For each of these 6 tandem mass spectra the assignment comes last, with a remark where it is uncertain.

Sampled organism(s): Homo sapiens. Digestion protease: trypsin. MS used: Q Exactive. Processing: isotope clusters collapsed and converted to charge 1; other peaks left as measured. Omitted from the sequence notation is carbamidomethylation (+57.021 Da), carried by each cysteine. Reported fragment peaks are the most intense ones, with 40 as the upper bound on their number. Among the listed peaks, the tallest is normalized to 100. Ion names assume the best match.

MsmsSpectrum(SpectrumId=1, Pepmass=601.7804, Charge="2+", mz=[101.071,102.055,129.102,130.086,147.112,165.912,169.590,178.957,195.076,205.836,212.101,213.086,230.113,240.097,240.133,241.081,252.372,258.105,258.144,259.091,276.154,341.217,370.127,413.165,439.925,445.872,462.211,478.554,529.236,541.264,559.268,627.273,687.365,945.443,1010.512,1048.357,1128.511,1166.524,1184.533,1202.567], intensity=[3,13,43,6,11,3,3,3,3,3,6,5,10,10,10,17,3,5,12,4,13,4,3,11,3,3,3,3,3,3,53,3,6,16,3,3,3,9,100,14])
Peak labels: y1 147.112, y2 276.154, y4 462.211, y5 559.268, y6 687.365, y8 945.443, b2 258.105, y1-18 129.102, y1-17 130.086, y2-18 258.144, y5-18 541.264, y9-17(2+) 529.236, b2-18 240.097, b2-17 241.081, b3-17 370.127, a1 101.071, a2 230.113, internal-EE 259.091, internal-PGEE 413.165, imm. E 102.055
Possible identities:
1. QEEEKPGEEK (confidence 0.99)

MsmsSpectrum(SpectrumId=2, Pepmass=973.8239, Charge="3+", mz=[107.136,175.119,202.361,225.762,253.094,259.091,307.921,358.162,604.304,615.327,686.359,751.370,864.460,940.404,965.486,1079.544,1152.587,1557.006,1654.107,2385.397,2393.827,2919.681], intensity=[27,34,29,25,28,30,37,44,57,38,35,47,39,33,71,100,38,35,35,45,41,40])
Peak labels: y1 175.119, y5 604.304, y6 751.370, y7 864.460, y9 1079.544, b3 358.162, b11-18 1152.587, internal-EE 259.091
Possible identities:
1. EDILNAGDKLTEVLEEANTLFNEVSR (confidence 0.90)

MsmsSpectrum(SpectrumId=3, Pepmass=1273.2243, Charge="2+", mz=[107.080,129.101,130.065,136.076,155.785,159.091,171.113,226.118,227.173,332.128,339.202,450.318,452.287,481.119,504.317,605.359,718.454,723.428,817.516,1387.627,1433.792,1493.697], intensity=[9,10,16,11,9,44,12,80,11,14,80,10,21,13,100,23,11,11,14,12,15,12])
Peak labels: y4 504.317, y5 605.359, y6 718.454, y7 817.516, y14 1433.792, y1-18 129.101, internal-LPQ 339.202, internal-LPQL 452.287
Possible identities:
1. VLPQLLTAFEFGNAGAVVLTPLFK (confidence 0.60)

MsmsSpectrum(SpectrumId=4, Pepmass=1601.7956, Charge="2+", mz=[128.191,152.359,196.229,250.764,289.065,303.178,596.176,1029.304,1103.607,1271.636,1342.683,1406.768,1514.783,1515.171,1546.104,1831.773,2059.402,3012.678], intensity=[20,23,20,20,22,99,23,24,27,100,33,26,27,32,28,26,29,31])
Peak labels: y2 303.178, y11 1271.636, y12 1342.683
Possible identities:
1. ELQGLATNQPFFWEAQAPVSTVEQLDQR (confidence 0.60)

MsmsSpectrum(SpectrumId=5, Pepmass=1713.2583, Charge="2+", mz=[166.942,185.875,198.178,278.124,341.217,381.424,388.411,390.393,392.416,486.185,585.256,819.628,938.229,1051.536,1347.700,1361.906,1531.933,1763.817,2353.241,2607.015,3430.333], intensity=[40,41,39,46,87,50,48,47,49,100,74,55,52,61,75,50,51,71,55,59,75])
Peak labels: y3 341.217, y10 1051.536, y13 1347.700, b4 486.185, b5 585.256
Possible identities:
1. (+42.01)-AEQDVENDLLDYDEEEEPQAPQESTPAPPK (confidence 0.60)

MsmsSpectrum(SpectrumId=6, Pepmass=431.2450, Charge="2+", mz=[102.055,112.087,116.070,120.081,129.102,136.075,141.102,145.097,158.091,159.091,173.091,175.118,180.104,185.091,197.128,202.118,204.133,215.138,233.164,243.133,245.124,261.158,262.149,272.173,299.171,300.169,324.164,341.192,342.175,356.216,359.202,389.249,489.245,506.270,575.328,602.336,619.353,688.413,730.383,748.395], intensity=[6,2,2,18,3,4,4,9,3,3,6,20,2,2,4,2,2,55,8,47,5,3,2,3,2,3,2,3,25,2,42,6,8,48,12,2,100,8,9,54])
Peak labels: y1 175.118, y2 262.149, y3 359.202, y4 506.270, y5 619.353, y6 748.395, b2 243.133, b3 356.216, y1-17 158.091, y2-17 245.124, y3-18 341.192, y3-17 342.175, y4-17 489.245, y6-18 730.383, a2 215.138, internal-PS 185.091, internal-IF-28 233.164, internal-IF 261.158, imm. E 102.055, imm. R-17 112.087, imm. F 120.081
Possible identities:
1. IEIFPSR (confidence 0.99)